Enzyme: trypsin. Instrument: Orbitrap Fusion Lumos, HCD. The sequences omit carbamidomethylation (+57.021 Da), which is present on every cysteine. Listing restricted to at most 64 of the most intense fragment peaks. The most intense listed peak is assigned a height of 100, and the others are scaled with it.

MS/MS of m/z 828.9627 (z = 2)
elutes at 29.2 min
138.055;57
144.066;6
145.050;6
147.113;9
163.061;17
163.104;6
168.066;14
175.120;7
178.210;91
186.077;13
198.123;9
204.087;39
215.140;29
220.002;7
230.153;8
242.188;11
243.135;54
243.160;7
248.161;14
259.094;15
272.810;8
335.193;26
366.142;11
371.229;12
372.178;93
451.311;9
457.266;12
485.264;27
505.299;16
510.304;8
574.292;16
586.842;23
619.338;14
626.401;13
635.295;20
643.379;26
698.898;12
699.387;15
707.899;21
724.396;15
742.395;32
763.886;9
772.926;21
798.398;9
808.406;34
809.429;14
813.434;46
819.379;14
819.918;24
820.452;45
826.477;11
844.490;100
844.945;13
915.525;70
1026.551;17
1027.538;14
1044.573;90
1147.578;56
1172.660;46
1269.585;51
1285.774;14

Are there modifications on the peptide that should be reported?
Modifications to report: none.

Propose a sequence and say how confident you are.
IEELKEAPKNGISTK (99%)

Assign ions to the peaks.
147.113 = y1+ | 248.161 = y2+ | 335.193 = y3+ | 505.299 = y5+ | 619.338 = y6+ | 844.490 = y8+ | 915.525 = y9+ | 1044.573 = y10+ | 1172.660 = y11+ | 586.842 = y11++ | 643.379 = y12++ | 707.899 = y13++ | 243.135 = b2+ | 372.178 = b3+ | 485.264 = b4+ | 742.395 = b6+ | 813.434 = b7+ | 230.153 = y2-H2O+ | 826.477 = y8-H2O+ | 1026.551 = y10-H2O+ | 1027.538 = y10-NH3+ | 698.898 = y13-H2O++ | 699.387 = y13-NH3++ | 724.396 = b6-H2O+ | 215.140 = a2+ | 457.266 = a4+ | 820.452 = precursor-NH3++ | 242.188 = internal LK | 259.094 = internal EE | 371.229 = internal ELK | 510.304 = internal PKNGI

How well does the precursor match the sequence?
The calculated m/z equals 828.9620; accordingly, the error equals +0.9 ppm.